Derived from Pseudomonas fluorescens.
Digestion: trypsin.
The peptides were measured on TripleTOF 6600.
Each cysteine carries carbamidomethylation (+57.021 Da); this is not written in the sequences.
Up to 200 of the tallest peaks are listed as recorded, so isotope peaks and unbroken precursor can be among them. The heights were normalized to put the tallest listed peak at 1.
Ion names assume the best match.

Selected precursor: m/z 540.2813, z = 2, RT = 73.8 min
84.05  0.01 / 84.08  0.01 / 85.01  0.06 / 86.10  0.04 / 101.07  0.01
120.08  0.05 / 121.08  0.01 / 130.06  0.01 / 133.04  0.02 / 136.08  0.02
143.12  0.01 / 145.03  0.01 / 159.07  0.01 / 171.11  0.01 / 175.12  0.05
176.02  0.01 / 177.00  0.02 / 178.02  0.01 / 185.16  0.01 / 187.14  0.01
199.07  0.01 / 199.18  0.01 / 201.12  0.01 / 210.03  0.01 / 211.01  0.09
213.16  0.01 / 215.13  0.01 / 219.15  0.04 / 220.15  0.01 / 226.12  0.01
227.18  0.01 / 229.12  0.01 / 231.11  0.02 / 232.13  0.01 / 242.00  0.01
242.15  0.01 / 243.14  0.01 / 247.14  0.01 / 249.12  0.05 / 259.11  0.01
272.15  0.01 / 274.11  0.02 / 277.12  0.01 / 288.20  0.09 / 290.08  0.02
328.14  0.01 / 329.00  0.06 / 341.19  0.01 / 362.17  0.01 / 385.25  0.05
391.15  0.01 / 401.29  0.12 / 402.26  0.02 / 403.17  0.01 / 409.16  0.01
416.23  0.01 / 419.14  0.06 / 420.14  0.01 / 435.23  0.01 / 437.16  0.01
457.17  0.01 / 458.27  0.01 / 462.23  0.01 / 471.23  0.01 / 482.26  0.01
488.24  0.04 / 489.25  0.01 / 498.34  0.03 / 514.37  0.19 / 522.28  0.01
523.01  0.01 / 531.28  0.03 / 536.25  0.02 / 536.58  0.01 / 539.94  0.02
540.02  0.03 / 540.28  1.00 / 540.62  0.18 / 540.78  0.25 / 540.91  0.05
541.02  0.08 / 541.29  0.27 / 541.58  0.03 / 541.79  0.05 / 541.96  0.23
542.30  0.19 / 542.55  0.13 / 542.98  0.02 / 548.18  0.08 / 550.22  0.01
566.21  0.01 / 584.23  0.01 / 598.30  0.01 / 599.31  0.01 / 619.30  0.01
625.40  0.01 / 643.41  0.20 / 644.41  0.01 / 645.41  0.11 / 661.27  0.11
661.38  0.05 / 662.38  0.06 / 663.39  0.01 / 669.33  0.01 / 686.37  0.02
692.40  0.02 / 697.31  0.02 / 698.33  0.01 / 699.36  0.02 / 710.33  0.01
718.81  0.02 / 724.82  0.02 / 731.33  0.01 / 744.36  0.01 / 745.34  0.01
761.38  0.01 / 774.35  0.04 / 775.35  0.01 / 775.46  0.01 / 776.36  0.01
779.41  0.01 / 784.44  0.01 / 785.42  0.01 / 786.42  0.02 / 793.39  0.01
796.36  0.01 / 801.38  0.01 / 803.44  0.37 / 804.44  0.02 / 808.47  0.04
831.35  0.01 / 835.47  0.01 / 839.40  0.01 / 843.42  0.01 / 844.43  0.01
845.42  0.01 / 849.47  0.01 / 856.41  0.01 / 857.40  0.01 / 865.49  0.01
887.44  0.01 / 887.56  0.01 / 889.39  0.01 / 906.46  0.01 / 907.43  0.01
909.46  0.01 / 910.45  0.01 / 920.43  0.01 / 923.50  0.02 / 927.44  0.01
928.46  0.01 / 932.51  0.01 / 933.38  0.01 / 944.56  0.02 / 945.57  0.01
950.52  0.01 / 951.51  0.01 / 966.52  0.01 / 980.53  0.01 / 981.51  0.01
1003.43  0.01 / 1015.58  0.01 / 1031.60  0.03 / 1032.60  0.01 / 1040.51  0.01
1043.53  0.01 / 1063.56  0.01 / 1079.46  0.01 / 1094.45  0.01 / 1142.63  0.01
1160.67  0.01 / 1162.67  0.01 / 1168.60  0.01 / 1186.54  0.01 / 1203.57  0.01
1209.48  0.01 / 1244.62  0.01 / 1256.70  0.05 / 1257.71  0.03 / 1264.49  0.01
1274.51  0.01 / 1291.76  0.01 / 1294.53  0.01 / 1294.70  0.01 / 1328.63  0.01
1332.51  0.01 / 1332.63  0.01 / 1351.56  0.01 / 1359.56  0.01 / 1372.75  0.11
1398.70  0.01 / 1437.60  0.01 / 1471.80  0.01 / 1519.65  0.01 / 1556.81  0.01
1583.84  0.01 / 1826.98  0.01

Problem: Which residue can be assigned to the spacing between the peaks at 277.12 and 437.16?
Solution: Observed difference: 160.04. Matching residue: cysteine (C) with carbamidomethylation. Residue mass: 160.03.

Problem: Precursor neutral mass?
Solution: A neutral mass of 1078.548 Da follows from (m/z − 1.00728) × 2.

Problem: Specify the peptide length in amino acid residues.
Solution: 8 residues long.

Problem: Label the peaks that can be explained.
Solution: 175.12 [y(1)]; 288.20 [y(2)]; 401.29 [y(3)]; 514.37 [y(4)]; 643.41 [y(5)]; 803.44 [y(6)]; 950.52 [y(7)]; 277.12 [b(2)]; 437.16 [b(3)]; 625.40 [y(5)-H2O]; 786.42 [y(6)-NH3]; 932.51 [y(7)-H2O]; 259.11 [b(2)-H2O]; 419.14 [b(3)-H2O]; 548.18 [b(4)-H2O]; 661.27 [b(5)-H2O]; 774.35 [b(6)-H2O]; 887.44 [b(7)-H2O]; 249.12 [a(2)]; 531.28 [precursor-H2O++]; 540.28 [precursor++]; 199.18 [int(LI-CO)]; 227.18 [int(LI)]; 290.08 [int(CE)]; 86.10 [L/I immonium]; 120.08 [F immonium]; 133.04 [C(cam) immonium]; 121.08 [F immonium isotope]; 420.14 [b(3)-H2O isotope]; 644.41 [y(5) isotope]; 775.35 [b(6)-H2O isotope]; 776.36 [b(6)-H2O 2nd isotope]; 804.44 [y(6) isotope]

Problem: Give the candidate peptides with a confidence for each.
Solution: EFCELILR, 0.99
Likely also present: FVDPQSGLLPNFKR, charge 3, m/z 539.96; its peaks: 362.17 [b(3)]; 661.38 [y(5)]; 731.33 [b(7)]; 1031.60 [y(9)]; 1168.60 [b(11)]